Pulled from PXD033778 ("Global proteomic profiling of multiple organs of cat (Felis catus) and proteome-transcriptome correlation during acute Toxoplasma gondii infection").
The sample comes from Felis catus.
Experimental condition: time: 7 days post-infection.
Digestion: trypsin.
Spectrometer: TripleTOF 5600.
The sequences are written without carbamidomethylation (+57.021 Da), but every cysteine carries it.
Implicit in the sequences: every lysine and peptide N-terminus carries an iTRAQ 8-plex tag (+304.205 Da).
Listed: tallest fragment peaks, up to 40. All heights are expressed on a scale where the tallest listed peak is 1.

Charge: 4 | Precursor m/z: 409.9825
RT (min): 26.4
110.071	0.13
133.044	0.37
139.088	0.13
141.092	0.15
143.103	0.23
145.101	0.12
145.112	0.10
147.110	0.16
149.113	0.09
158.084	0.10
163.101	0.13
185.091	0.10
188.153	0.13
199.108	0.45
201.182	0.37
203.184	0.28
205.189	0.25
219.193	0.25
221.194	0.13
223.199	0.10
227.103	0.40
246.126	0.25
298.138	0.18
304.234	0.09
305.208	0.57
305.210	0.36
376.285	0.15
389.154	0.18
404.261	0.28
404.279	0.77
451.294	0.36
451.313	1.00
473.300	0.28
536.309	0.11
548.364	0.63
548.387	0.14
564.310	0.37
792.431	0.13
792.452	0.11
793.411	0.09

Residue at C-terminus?
The residue is lysine (K).

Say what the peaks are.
[(451.313, "y(1)"), (548.364, "y(2)"), (404.279, "b(1)"), (564.310, "b(2)"), (792.431, "b(4)"), (376.285, "a(1)"), (536.309, "a(2)"), (298.138, "internal-PEA"), (133.044, "imm C(cam)"), (305.210, "tag ion")]

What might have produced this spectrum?
VCLDPEAPK
Estimated probability: 0.99
Alternatives: none

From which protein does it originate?
C-X-C motif chemokine (PPBP, A0ABI7X6W7), residues 91 to 99.